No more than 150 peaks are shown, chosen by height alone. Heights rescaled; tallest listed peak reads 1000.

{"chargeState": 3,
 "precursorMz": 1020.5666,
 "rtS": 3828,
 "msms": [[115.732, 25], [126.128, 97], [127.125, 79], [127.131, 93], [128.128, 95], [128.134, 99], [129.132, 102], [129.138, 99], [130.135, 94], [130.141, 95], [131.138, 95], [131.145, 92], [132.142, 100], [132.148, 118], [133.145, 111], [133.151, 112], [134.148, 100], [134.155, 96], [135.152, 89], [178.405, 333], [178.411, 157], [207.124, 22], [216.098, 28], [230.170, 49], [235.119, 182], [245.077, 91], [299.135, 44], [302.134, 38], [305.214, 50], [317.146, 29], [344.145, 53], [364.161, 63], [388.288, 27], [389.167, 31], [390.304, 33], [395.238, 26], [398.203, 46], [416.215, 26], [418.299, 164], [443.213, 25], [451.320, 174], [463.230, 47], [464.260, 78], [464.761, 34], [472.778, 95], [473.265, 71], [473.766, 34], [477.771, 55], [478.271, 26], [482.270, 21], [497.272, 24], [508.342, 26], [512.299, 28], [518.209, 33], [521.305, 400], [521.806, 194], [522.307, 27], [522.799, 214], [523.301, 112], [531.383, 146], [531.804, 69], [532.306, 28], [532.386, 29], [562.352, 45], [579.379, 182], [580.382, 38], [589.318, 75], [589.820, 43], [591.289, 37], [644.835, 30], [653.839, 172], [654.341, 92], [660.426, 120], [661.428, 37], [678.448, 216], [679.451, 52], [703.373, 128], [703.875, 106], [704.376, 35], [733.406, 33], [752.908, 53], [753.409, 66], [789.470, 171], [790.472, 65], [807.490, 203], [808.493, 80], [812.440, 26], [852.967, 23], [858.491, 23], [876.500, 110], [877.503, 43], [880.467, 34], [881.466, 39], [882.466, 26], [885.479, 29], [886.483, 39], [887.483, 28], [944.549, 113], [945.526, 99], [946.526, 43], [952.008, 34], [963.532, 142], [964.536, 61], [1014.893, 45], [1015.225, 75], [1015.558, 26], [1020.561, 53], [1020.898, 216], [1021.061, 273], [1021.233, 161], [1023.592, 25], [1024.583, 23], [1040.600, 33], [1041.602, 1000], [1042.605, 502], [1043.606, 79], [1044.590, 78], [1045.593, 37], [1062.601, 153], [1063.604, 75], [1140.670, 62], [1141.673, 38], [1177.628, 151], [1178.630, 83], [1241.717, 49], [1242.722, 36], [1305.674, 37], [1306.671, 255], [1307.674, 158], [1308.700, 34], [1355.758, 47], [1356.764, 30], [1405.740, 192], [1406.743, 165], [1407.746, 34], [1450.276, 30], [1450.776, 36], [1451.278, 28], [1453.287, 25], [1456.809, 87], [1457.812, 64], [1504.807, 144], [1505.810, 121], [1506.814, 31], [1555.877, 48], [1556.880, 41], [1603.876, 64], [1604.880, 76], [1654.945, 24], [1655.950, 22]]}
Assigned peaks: y6 (1041.602), y6 isotope (1042.605), y6 2+ (521.305), b9 (1306.671), y3 (678.448), y4 (807.490), y6 2+ isotope (521.806), b10 (1405.740), internal PH (235.119), y2 (579.379), y1 (451.320), b4 (789.470), b10 isotope (1406.743), b1 (418.299), b9 isotope (1307.674), b7 (1062.601), b8 (1177.628), b2 (531.383), b11 (1504.807), b6 (963.532), b11 isotope (1505.810), b3 (660.426), reporter ion (132.148), y5 (944.549), reporter ion (133.151), reporter ion (133.145), b5 (876.500), reporter ion (129.132), reporter ion (132.142), reporter ion (134.148), reporter ion (129.138), b6-H2O (945.526), reporter ion (128.134), reporter ion (126.128), reporter ion (134.155), reporter ion (130.141), reporter ion (128.128), reporter ion (131.138), y5 2+ (472.778), reporter ion (130.135), reporter ion (127.131), reporter ion (131.145), internal DE (245.077), reporter ion (135.152), y10 (1456.809), b8 isotope (1178.630), y4 isotope (808.493), reporter ion (127.125), y6 2nd isotope (1043.606), b7-H2O (1044.590), b12 isotope (1604.880), precursor-NH3 3+ isotope (1015.225), b7 isotope (1063.604), b4 isotope (790.472), y10 isotope (1457.812), b12 (1603.876), internal PHE (364.161), y7 (1140.670), b6 isotope (964.536), internal VDE (344.145), precursor 3+ (1020.561), y3 isotope (679.451), cleaved tag (305.214), y8 (1241.717), y11 (1555.877), y9 (1355.758), internal VPHE (463.230), y2-NH3 (562.352), precursor-NH3 3+ (1014.893), internal TNT-H2O (299.135), b5 isotope (877.503), b6-H2O isotope (946.526), y11 isotope (1556.880), y21 3+ (881.466), y7 isotope (1141.673), internal SVD (302.134), y2 isotope (580.382), b7-H2O isotope (1045.593), internal PHEVQ (591.289), b3 isotope (661.428), y8 isotope (1242.722), b10 2nd isotope (1407.746), a1 (390.304), b11 2nd isotope (1506.814), internal SSVD (389.167), y9 isotope (1356.764), internal TNT (317.146), b2 isotope (532.386), internal TN (216.098), y6-H2O 2+ (512.299), y6 2+ 2nd isotope (522.307), precursor-NH3 3+ 2nd isotope (1015.558), internal VTNT (416.215), y6-H2O (1023.592), internal VDEV (443.213), y12 (1654.945), b5-H2O (858.491), internal PH-CO (207.124), y12 isotope (1655.950)
Best hit: (tmtpro)-LIEESSVDEVVVTNTVPHEVQK(tmtpro) 0.99
Elemental formula: C122[13C]14H225N29[15N]4O45
Monoisotopic mass: 3058.6683 Da
Error: +3.1 ppm
Share of listed intensity explained: 74%
Backbone bonds with an ion: 21 of 21
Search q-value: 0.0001
Taxon: Homo sapiens
Observed mass: 3058.678 Da
Order not fixed by the main ion series: none

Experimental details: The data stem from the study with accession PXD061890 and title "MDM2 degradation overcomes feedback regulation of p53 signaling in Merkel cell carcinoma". Species: Homo sapiens. The peptides come from proteins digested with trypsin. Measured on Orbitrap Fusion Lumos (HCD).